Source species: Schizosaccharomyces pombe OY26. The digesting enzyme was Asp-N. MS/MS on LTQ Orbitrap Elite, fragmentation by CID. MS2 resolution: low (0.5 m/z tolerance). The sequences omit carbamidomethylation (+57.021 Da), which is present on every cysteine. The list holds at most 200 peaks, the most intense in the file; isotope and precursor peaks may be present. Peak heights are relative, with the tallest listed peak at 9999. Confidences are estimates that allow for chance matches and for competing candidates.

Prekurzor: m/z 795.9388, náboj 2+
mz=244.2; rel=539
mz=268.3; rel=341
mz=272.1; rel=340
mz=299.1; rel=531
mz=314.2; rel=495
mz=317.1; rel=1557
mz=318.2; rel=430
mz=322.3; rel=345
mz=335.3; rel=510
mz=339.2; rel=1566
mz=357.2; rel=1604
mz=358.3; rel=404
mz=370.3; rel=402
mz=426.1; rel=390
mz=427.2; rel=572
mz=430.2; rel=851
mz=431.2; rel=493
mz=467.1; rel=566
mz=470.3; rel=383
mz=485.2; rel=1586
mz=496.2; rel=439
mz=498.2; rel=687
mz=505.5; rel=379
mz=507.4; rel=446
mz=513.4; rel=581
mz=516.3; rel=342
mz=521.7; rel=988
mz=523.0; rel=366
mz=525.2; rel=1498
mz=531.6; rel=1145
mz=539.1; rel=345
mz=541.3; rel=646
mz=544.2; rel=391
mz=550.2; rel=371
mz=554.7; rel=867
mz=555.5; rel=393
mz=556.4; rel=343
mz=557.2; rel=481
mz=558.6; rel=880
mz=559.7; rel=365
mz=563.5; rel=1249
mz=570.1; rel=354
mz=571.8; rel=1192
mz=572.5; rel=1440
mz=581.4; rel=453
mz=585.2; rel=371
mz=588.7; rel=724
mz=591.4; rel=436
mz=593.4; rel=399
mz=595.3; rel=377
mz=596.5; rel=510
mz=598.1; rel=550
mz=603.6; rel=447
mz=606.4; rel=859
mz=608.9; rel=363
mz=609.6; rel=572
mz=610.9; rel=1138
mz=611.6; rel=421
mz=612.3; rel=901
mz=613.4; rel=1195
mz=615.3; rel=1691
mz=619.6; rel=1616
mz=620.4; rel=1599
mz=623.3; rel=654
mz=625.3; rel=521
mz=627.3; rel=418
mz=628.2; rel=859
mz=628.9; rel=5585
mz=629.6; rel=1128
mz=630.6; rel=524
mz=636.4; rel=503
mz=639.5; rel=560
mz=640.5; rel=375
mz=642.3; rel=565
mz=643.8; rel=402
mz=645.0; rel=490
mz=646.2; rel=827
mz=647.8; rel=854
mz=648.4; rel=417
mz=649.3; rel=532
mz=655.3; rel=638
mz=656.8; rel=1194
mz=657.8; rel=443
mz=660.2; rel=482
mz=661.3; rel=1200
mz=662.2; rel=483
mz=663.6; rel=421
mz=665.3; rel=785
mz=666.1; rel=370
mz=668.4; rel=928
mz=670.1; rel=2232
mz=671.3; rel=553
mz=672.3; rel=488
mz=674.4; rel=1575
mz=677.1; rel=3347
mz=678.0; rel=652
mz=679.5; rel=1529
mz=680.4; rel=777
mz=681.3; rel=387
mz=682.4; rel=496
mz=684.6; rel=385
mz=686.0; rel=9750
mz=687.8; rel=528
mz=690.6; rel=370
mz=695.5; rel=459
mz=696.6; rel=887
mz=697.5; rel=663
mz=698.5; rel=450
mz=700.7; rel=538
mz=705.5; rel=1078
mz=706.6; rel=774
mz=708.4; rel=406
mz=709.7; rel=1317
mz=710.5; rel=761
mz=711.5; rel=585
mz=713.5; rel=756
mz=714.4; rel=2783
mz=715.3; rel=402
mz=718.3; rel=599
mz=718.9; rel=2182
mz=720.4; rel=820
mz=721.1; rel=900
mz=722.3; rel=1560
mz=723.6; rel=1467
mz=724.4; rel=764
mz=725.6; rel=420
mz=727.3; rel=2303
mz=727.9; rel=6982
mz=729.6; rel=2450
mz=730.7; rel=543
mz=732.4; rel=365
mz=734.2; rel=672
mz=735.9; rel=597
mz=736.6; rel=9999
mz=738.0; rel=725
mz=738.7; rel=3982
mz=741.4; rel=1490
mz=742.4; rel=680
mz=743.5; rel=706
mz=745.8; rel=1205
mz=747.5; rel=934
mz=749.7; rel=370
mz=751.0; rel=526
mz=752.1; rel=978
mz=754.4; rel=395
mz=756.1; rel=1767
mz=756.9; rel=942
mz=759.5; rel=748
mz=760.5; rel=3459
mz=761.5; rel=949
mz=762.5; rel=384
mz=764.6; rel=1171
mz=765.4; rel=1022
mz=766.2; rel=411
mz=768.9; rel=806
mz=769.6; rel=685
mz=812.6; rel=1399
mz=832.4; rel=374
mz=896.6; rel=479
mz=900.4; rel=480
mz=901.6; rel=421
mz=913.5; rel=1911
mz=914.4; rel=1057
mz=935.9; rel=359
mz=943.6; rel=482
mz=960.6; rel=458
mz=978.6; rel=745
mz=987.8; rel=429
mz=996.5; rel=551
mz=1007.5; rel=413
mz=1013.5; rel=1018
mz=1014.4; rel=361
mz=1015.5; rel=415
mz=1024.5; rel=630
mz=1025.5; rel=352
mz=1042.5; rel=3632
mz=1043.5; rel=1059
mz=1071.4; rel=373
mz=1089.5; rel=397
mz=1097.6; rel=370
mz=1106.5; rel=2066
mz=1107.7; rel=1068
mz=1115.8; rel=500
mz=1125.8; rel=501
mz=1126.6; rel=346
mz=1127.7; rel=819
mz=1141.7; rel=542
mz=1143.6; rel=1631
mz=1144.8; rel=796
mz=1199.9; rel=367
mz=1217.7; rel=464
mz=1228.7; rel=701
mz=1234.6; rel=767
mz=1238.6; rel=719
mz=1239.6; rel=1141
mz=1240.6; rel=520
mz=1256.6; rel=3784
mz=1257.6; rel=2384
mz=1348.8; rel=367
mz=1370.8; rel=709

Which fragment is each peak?
y10 = 1106.5 | y11 = 1234.6 | y12(2+) = 674.4 | y13(2+) = 738.7 | b2 = 244.2 | b3 = 357.2 | b4 = 485.2 | b5 = 613.4 | b6 = 741.4 | b7 = 812.6 | b8 = 913.5 | b9 = 1042.5 | b10 = 1143.6 | b11 = 1256.6 | b11(2+) = 628.9 | b12(2+) = 686.0 | b13(2+) = 736.6 | y3-H2O = 317.1 | y4-H2O = 430.2 | y6-NH3 = 661.3 | y10-NH3 = 1089.5 | b3-H2O = 339.2 | b5-H2O = 595.3 | b9-H2O = 1024.5 | b11-NH3 = 1239.6 | a6 = 713.5 | b3 iso1 = 358.3 | y6-NH3 iso1 = 662.2 | b6 iso1 = 742.4 | b8 iso1 = 914.4 | b9 iso1 = 1043.5 | y10 iso1 = 1107.7 | b11-NH3 iso1 = 1240.6 | b11 iso1 = 1257.6

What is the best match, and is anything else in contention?
DKLKKQATETINTT
Posterior probability: 0.99

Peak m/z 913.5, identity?
The peak at m/z 913.5 is b8: the first 8 residues (DKLKKQAT), charge 1+.

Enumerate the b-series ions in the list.
b2, b3, b4, b5, b6, b7, b8, b9, b10, b11, b12 and b13.

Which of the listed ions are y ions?
y10, y11, y12 and y13.